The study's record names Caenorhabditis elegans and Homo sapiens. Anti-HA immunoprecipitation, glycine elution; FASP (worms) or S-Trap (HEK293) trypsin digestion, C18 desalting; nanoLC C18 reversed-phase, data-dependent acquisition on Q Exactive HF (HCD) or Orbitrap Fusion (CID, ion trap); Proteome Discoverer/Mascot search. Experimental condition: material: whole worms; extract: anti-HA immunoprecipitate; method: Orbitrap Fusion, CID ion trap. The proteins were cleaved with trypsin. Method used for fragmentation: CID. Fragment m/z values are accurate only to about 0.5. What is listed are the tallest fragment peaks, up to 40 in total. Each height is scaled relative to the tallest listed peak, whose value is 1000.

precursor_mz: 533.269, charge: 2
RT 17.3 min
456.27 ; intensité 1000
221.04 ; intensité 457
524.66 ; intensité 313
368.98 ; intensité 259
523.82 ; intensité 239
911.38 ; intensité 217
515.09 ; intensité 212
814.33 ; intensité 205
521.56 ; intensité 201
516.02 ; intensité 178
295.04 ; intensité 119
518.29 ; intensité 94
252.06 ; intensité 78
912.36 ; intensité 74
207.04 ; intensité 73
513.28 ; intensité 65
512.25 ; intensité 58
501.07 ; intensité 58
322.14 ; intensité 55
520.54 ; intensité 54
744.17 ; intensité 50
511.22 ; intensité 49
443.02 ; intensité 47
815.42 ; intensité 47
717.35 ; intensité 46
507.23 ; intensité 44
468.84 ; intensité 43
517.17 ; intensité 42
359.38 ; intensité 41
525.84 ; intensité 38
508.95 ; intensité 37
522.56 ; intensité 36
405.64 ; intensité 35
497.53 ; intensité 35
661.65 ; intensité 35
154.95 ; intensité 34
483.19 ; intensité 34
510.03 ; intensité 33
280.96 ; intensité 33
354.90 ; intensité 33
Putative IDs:
- GPPPPPSSSSR, strong, 90%
Chemical formula: C45H72N14O16
Explained intensity: 41%
Bond coverage: 2 of 10
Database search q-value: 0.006
Residues the ladder does not order: G1-P2, P4-R11
Interpreted peaks:
814.33: y8
911.38: y9 +P
456.27: y9++
154.95: b2 +GP
252.06: b3 +P
524.66: precursor-H2O++
815.42: y8 iso1
912.36: y9 iso1